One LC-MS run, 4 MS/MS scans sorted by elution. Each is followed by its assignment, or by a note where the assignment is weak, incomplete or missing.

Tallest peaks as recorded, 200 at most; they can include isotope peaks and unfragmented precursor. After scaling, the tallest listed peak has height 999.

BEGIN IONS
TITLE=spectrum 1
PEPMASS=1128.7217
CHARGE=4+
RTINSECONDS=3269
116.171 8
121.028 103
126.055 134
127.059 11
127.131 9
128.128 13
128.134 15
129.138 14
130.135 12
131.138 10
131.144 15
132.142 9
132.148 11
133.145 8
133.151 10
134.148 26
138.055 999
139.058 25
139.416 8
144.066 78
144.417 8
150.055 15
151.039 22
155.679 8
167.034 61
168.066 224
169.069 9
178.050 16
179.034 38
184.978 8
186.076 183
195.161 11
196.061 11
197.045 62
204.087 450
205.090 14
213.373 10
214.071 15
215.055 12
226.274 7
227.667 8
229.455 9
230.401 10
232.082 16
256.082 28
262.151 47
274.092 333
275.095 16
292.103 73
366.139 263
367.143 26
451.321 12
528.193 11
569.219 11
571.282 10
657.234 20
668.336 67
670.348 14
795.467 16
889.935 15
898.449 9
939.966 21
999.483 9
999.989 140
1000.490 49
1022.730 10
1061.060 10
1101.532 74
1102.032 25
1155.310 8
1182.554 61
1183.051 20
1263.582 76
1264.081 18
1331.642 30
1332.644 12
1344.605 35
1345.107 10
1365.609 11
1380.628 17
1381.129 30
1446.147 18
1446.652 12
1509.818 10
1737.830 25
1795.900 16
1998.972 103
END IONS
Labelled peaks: 262.151 -> y2+, 668.336 -> y6+, 1101.532 -> y10+, 1344.605 -> y12+, 138.055 -> HexNAc fragment, 144.066 -> HexNAc fragment, 168.066 -> HexNAc-2H2O, 186.076 -> HexNAc-H2O, 204.087 -> HexNAc, 274.092 -> NeuAc-H2O, 292.103 -> NeuAc, 366.139 -> HexHexNAc, 528.193 -> Hex2HexNAc, 657.234 -> HexHexNAcNeuAc, 999.989 -> Y1++, 1182.554 -> Y3++, 1263.582 -> Y4++, 1795.900 -> Y0+, 1998.972 -> Y1+, 127.131 -> reporter, 128.128 -> reporter, 128.134 -> reporter, 129.138 -> reporter, 130.135 -> reporter, 131.138 -> reporter, 131.144 -> reporter, 132.142 -> reporter, 132.148 -> reporter, 133.145 -> reporter, 133.151 -> reporter, 134.148 -> reporter, 139.058 -> HexNAc fragment iso1, 169.069 -> HexNAc-2H2O iso1, 205.090 -> HexNAc iso1, 275.095 -> NeuAc-H2O iso1, 367.143 -> HexHexNAc iso1, 1000.490 -> Y1++ iso1, 1183.051 -> Y3++ iso1, 1264.081 -> Y4++ iso1
Candidate sequences:
* [TMTpro]-FENQTGFPPPDSR carrying about 2716 Da of N-glycan of unsettled composition: probable

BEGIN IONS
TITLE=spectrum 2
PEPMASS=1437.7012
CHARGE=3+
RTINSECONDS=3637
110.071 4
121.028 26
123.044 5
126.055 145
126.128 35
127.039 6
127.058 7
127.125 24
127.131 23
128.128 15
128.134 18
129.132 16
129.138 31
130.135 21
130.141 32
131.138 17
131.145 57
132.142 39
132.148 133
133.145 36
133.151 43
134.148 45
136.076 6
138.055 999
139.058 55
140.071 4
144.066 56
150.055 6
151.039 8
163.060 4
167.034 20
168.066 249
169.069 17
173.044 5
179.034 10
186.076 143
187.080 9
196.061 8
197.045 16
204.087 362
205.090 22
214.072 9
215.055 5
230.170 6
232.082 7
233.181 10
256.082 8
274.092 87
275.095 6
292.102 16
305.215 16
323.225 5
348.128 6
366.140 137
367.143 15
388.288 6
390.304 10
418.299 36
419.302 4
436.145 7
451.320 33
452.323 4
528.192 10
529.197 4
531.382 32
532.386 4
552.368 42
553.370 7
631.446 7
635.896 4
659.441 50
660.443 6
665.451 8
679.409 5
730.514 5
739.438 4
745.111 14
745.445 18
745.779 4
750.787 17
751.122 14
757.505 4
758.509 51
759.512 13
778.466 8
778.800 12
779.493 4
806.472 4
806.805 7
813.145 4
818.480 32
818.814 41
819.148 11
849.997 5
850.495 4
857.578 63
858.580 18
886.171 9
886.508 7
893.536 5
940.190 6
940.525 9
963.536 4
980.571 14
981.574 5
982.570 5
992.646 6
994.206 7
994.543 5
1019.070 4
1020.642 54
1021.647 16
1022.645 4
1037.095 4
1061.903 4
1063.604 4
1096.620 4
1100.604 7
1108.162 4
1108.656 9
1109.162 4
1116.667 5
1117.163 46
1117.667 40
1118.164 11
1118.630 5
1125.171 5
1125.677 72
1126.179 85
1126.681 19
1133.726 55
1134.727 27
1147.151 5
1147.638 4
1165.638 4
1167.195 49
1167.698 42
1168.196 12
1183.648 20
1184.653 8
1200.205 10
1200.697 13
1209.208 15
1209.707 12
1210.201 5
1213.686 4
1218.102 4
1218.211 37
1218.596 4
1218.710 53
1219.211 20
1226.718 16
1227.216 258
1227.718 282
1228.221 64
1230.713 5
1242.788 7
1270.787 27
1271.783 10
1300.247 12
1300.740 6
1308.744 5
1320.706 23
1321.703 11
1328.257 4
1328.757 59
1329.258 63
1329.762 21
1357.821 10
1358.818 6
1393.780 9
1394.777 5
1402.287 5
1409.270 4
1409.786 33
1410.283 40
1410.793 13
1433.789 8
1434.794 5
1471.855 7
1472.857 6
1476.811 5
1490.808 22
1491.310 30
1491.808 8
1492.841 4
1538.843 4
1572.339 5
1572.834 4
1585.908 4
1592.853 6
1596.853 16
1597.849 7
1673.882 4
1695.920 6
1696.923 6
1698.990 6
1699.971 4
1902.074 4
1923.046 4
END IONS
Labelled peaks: 451.320 -> y1+, 552.368 -> y2+, 980.571 -> y6+, 418.299 -> b1+, 531.382 -> b2+, 659.441 -> b3+, 758.509 -> b4+, 857.578 -> b5+, 1020.642 -> b6+, 1133.726 -> b7+, 1270.787 -> b8+, 1357.821 -> b9+, 390.304 -> a1+, 730.514 -> a4+, 992.646 -> a6+, 1242.788 -> a8+, 138.055 -> HexNAc fragment, 144.066 -> HexNAc fragment, 168.066 -> HexNAc-2H2O, 186.076 -> HexNAc-H2O, 204.087 -> HexNAc, 274.092 -> NeuAc-H2O, 292.102 -> NeuAc, 366.140 -> HexHexNAc, 750.787 -> Y0+++, 818.480 -> Y1+++, 1125.677 -> Y0++, 1227.216 -> Y1++, 1300.247 -> Y1+Fuc++, 1328.757 -> Y2++, 1409.786 -> Y3++, 1490.808 -> Y4++, 305.215 -> cleaved tag, 126.128 -> reporter, 127.125 -> reporter, 127.131 -> reporter, 128.128 -> reporter, 128.134 -> reporter, 129.132 -> reporter, 129.138 -> reporter, 130.135 -> reporter, 130.141 -> reporter, 131.138 -> reporter, 131.145 -> reporter, 132.142 -> reporter, 132.148 -> reporter, 133.145 -> reporter, 133.151 -> reporter, 134.148 -> reporter, 139.058 -> HexNAc fragment iso1, 169.069 -> HexNAc-2H2O iso1, 187.080 -> HexNAc-H2O iso1, 205.090 -> HexNAc iso1, 275.095 -> NeuAc-H2O iso1, 367.143 -> HexHexNAc iso1, 419.302 -> b1+ iso1, 452.323 -> y1+ iso1, 532.386 -> b2+ iso1, 553.370 -> y2+ iso1, 660.443 -> b3+ iso1, 751.122 -> Y0+++ iso1, 759.512 -> b4+ iso1, 818.814 -> Y1+++ iso1, 819.148 -> Y1+++ iso2, 858.580 -> b5+ iso1, 981.574 -> y6+ iso1, 982.570 -> y6+ iso2, 1021.647 -> b6+ iso1, 1022.645 -> b6+ iso2, 1126.179 -> Y0++ iso1, 1126.681 -> Y0++ iso2, 1134.727 -> b7+ iso1, 1227.718 -> Y1++ iso1, 1228.221 -> Y1++ iso2, 1271.783 -> b8+ iso1, 1300.740 -> Y1+Fuc++ iso1, 1329.258 -> Y2++ iso1, 1329.762 -> Y2++ iso2, 1358.818 -> b9+ iso1, 1410.283 -> Y3++ iso1, 1410.793 -> Y3++ iso2, 1491.310 -> Y4++ iso1, 1491.808 -> Y4++ iso2
Candidate sequences:
* [TMTpro]-LLQVVYLHSNN[Glycan:HexNAc4Hex5Fuc1NeuAc1]ITK[TMTpro] picked at isotope +1: probable

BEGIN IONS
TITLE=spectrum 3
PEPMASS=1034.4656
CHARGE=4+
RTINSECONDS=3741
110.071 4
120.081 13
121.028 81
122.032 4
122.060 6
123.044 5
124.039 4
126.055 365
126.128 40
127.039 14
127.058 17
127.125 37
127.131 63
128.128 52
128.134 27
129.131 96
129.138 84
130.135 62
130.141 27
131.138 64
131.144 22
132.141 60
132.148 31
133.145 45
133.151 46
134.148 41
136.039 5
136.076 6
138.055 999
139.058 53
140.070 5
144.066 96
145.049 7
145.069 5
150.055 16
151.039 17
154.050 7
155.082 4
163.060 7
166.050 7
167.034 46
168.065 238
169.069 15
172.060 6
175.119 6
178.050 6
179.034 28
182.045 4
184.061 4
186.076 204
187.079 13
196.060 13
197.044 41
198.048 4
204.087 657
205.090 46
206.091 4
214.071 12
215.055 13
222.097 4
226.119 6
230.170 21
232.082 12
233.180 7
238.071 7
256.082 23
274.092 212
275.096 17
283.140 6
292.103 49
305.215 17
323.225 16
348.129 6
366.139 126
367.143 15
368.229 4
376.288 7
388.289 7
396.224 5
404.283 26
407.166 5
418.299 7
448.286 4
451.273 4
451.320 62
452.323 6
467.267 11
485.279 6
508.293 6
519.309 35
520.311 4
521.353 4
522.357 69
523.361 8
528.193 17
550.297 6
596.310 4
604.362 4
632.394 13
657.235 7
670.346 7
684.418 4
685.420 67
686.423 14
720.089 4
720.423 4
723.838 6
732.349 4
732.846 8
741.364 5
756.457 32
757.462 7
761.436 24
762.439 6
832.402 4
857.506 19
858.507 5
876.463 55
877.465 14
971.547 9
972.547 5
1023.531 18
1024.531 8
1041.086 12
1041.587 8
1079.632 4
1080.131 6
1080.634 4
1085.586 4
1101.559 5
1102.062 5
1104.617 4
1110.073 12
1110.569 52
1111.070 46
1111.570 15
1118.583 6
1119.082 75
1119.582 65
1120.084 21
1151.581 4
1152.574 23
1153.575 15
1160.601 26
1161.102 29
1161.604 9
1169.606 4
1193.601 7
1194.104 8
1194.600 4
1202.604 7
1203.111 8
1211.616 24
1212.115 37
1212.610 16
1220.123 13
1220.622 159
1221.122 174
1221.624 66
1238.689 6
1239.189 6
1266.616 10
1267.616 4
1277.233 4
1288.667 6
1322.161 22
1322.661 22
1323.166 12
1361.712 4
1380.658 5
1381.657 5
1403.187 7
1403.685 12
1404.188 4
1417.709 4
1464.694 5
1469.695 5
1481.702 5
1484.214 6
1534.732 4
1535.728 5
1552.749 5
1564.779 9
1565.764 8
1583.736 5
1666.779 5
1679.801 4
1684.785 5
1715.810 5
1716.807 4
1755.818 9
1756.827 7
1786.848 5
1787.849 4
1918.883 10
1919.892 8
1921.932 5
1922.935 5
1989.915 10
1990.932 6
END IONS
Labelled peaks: 451.320 -> y1+, 522.357 -> y2+, 685.420 -> y3+, 756.457 -> y4+, 857.506 -> y5+, 404.283 -> b1+, 519.309 -> b2+, 632.394 -> b3+, 761.436 -> b4+, 876.463 -> b5+, 1023.531 -> b6+, 1152.574 -> b7+, 1266.616 -> b8+, 138.055 -> HexNAc fragment, 144.066 -> HexNAc fragment, 168.065 -> HexNAc-2H2O, 186.076 -> HexNAc-H2O, 204.087 -> HexNAc, 274.092 -> NeuAc-H2O, 292.103 -> NeuAc, 366.139 -> HexHexNAc, 528.193 -> Hex2HexNAc, 1119.082 -> Y0++, 1220.622 -> Y1++, 1322.161 -> Y2++, 120.081 -> Imm-F, 305.215 -> cleaved tag, 126.128 -> reporter, 127.125 -> reporter, 127.131 -> reporter, 128.128 -> reporter, 128.134 -> reporter, 129.131 -> reporter, 129.138 -> reporter, 130.135 -> reporter, 130.141 -> reporter, 131.138 -> reporter, 131.144 -> reporter, 132.141 -> reporter, 132.148 -> reporter, 133.145 -> reporter, 133.151 -> reporter, 134.148 -> reporter, 139.058 -> HexNAc fragment iso1, 145.069 -> HexNAc fragment iso1, 169.069 -> HexNAc-2H2O iso1, 187.079 -> HexNAc-H2O iso1, 205.090 -> HexNAc iso1, 206.091 -> HexNAc iso2, 275.096 -> NeuAc-H2O iso1, 367.143 -> HexHexNAc iso1, 452.323 -> y1+ iso1, 520.311 -> b2+ iso1, 523.361 -> y2+ iso1, 686.423 -> y3+ iso1, 757.462 -> y4+ iso1, 762.439 -> b4+ iso1, 858.507 -> y5+ iso1, 877.465 -> b5+ iso1, 1024.531 -> b6+ iso1, 1119.582 -> Y0++ iso1, 1120.084 -> Y0++ iso2, 1153.575 -> b7+ iso1, 1221.122 -> Y1++ iso1, 1221.624 -> Y1++ iso2, 1267.616 -> b8+ iso1, 1322.661 -> Y2++ iso1, 1323.166 -> Y2++ iso2
Candidate sequences:
* [TMTpro]-VDLEDFENNTAYAK[TMTpro] carrying about 1898 Da of N-glycan of unsettled composition: probable

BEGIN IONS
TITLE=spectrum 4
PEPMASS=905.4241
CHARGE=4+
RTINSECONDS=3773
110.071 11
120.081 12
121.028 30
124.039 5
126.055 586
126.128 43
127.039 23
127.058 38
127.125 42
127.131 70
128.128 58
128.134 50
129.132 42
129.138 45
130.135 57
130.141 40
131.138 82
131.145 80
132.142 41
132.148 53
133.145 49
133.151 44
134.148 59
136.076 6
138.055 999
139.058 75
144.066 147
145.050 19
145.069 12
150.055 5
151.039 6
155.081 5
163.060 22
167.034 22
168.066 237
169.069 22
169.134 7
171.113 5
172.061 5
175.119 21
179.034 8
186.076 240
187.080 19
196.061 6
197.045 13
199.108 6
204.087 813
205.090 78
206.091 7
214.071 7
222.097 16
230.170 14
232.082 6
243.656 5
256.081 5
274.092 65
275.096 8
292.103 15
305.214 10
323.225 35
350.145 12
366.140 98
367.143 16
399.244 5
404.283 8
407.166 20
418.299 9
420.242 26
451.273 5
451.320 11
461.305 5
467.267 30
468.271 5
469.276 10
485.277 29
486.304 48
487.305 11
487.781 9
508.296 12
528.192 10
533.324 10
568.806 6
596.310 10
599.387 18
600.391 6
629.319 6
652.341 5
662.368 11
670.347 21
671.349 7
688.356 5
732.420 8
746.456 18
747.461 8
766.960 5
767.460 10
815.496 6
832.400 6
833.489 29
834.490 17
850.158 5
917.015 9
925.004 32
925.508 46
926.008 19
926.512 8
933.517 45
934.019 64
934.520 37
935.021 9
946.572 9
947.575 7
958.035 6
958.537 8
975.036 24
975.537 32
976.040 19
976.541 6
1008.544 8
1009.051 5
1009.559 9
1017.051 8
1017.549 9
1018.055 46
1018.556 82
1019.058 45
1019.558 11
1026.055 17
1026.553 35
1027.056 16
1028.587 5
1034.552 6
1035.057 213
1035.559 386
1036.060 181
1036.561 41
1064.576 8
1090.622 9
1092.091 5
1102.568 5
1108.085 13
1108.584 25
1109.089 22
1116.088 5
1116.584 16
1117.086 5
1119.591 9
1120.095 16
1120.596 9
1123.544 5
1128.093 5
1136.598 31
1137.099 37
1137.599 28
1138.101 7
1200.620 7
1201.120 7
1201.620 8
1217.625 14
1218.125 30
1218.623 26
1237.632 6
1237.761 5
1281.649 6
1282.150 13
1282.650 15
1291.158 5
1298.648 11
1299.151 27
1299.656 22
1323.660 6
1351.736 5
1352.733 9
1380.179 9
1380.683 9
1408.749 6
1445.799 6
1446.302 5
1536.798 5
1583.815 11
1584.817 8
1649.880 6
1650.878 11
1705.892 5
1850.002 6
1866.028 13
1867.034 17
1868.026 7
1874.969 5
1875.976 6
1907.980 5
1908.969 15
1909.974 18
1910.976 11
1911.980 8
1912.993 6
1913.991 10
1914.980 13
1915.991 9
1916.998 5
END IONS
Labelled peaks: -
Candidate sequences: no reliable match

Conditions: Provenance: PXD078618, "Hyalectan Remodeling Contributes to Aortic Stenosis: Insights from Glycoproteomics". The origin of the sample is Homo sapiens. Sample conditions: material: aortic valve leaflet; extract: guanidine HCl extract, glycopeptide enriched (HILIC-Z); multiplexed groups: control valve, noncalcified and calcified regions of diseased valve, pooled reference. enzyme=trypsin. Tandem mass spectra were obtained on Orbitrap Ascend by means of HCD fragmentation.